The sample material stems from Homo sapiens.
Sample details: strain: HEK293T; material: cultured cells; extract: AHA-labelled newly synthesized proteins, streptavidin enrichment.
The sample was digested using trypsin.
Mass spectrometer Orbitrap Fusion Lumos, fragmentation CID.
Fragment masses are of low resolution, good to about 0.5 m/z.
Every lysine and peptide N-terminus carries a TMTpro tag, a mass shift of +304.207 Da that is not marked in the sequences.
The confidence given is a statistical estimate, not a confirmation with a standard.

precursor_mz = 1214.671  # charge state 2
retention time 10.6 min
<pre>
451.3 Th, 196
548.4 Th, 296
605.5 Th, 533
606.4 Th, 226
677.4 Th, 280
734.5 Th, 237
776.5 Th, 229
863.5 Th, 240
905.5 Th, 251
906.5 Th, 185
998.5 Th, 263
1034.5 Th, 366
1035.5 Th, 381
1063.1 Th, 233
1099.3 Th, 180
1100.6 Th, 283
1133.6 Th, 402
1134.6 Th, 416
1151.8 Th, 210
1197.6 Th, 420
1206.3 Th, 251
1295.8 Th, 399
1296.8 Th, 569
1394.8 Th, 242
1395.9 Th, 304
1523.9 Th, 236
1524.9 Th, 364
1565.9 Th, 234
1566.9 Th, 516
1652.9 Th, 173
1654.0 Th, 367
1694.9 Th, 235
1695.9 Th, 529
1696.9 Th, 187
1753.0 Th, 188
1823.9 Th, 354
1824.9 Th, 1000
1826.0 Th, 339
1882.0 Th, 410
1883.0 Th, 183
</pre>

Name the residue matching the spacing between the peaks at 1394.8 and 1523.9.
A gap of 129.1 fits glutamate (E), residue mass 129.0.

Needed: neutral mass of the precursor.
Applying (m/z − 1.00728) × 2 yields 2427.327 Da.

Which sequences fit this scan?
- ENEVEEVKEEGPK, 0.99

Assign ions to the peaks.
y1 (451.3) | y3 (605.5) | y4 (734.5) | y5 (863.5) | y6 (1295.8) | y7 (1394.8) | y8 (1523.9) | y9 (1652.9) | y12(2+) (998.5) | b3 (677.4) | b4 (776.5) | b5 (905.5) | b6 (1034.5) | b7 (1133.6) | b8 (1565.9) | b9 (1694.9) | b10 (1823.9) | y2 or b2 (548.4) | y3 isotope (606.4) | b5 isotope (906.5)

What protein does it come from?
SERPINE1 mRNA-binding protein 1 (SERBP1, Q8NC51), residues 274 to 286.